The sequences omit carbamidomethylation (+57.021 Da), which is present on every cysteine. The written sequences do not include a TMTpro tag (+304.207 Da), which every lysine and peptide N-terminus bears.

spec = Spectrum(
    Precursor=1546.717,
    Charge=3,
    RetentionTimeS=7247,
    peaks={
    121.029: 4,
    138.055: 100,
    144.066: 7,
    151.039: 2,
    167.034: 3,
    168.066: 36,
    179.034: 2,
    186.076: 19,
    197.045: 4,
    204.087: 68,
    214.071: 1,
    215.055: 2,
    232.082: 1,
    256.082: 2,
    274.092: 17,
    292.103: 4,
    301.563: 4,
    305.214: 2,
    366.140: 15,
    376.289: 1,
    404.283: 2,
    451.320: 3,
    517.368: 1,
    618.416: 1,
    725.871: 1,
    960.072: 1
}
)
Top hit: not identified

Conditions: This one is from Mus musculus. Brain proteome and phosphoproteome of APP knock-in (NL-G-F) mice were profiled with TMT labelling and compared with wild type controls to understand molecular changes in amyloid pathology. The sample: material: brain. Protease used: trypsin. The peptide ions were fragmented by HCD; the mass spectrometer was Q Exactive HF.